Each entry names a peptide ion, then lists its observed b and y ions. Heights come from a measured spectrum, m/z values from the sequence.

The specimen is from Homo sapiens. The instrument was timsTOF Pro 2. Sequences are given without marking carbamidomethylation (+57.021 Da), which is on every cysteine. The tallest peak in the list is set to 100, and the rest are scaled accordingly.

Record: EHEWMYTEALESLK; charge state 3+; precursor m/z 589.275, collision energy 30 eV
(260.197,80) (y2);
(347.229,72) (y3);
(396.151,90) (b3);
(476.271,82) (y4);
(489.195,67) (b7++);
(582.231,65) (b4);
(589.356,52) (y5);
(660.393,100) (y6);
(713.271,58) (b5);
(750.358,82) (y12++);
(789.435,66) (y7);
(876.334,45) (b6);
(890.483,88) (y8);
(977.382,53) (b7);
(1053.546,47) (y9)

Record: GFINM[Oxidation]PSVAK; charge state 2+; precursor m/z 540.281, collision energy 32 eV
(318.181,25) (b3);
(432.224,45) (b4);
(501.303,100) (y5);
(648.339,38) (y6);
(762.381,48) (y7);
(875.466,35) (y8)

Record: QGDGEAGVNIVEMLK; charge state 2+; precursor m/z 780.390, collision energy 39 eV
(260.197,87) (y2);
(301.114,100) (b3);
(487.178,86) (b5);
(520.280,97) (y4);
(619.348,55) (y5);
(732.432,54) (y6);
(846.475,79) (y7);
(1002.565,63) (y9);
(1073.602,52) (y10);
(1374.693,49) (y13)

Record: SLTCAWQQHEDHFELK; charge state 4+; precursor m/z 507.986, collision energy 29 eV
(260.197,54) (y2);
(389.239,40) (y3);
(527.751,65) (y8++);
(536.308,45) (y4);
(591.781,100) (y9++);
(655.810,85) (y10++);
(673.367,37) (y5);
(748.849,75) (y11++);
(784.368,58) (y12++);
(788.394,35) (y6);
(864.383,35) (y13++);
(917.436,21) (y7);
(975.435,62) (b8);
(1054.495,35) (y8)

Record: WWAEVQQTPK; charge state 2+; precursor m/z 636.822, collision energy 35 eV
(444.203,50) (b3);
(473.272,45) (y4);
(601.330,100) (y5);
(700.399,33) (y6);
(829.441,58) (y7);
(900.479,70) (y8);
(1086.558,35) (y9);
(1126.532,41) (b9)

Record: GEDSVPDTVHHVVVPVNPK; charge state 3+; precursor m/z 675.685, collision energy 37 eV
(244.166,31) (y2);
(302.098,22) (b3);
(358.208,26) (y3);
(389.130,27) (b4);
(554.330,46) (y5);
(563.330,58) (y10++);
(653.398,20) (y6);
(663.388,26) (y12++);
(752.466,18) (y7);
(769.428,100) (y14++);
(818.962,24) (y15++);
(851.535,22) (y8);
(862.478,29) (y16++);
(900.395,18) (b9);
(919.992,18) (y17++);
(984.513,2) (y18++);
(988.594,15) (y9);
(1037.453,4) (b10);
(1125.653,11) (y10);
(1440.796,9) (y13)

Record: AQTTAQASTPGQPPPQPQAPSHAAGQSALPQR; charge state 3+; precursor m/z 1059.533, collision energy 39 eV
(400.225,39) (y7++);
(400.230,48) (y3);
(473.235,44) (b5);
(601.294,66) (b6);
(672.331,68) (b7);
(759.363,70) (b8);
(759.892,61) (y15++);
(860.411,31) (b9);
(920.974,44) (y18++);
(1018.027,91) (y20++);
(1125.549,39) (b23++);
(1142.544,56) (b12);
(1159.093,68) (y23++);
(1209.617,100) (y24++);
(1352.681,46) (y27++)

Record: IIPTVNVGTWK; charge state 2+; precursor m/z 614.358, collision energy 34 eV
(333.192,95) (y2);
(491.261,94) (y4);
(590.330,46) (y5);
(704.373,100) (y6);
(803.441,73) (y7);
(904.489,42) (y8);
(1001.541,94) (y9);
(1114.625,81) (y10)

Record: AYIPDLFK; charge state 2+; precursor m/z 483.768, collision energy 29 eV
(235.108,42) (b2);
(294.181,38) (y2);
(348.192,39) (b3);
(407.265,43) (y3);
(445.245,35) (b4);
(522.292,35) (y4);
(619.345,81) (y5);
(732.429,100) (y6);
(895.492,18) (y7)

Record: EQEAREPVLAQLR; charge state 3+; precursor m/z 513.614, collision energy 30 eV
(470.230,100) (b8++);
(487.299,93) (y4);
(576.846,76) (y10++);
(600.383,43) (y5);
(641.367,62) (y11++);
(699.451,62) (y6);
(796.504,84) (y7)

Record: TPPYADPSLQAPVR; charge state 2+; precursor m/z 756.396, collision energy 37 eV
(371.240,27) (y3);
(459.224,24) (b4);
(530.261,100) (b5);
(645.288,68) (b6);
(867.505,59) (y8);
(982.532,29) (y9);
(1053.569,28) (y10);
(1216.632,7) (y11);
(1313.685,25) (y12)

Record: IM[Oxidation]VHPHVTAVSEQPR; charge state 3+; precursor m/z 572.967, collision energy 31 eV
(261.127,36) (b2);
(366.187,80) (b6++);
(393.709,58) (y7++);
(415.721,55) (b7++);
(466.245,44) (b8++);
(497.254,38) (b4);
(501.763,55) (b9++);
(529.273,43) (y4);
(551.297,46) (b10++);
(562.296,41) (y10++);
(594.813,40) (b11++);
(610.823,48) (y11++);
(616.305,100) (y5);
(679.352,37) (y12++);
(715.373,29) (y6);
(728.886,53) (y13++);
(731.366,37) (b6);
(786.410,40) (y7);
(802.404,56) (y14++);
(830.434,23) (b7);
(887.458,66) (y8);
(931.482,22) (b8);
(986.527,29) (y9);
(1002.519,25) (b9);
(1220.638,24) (y11)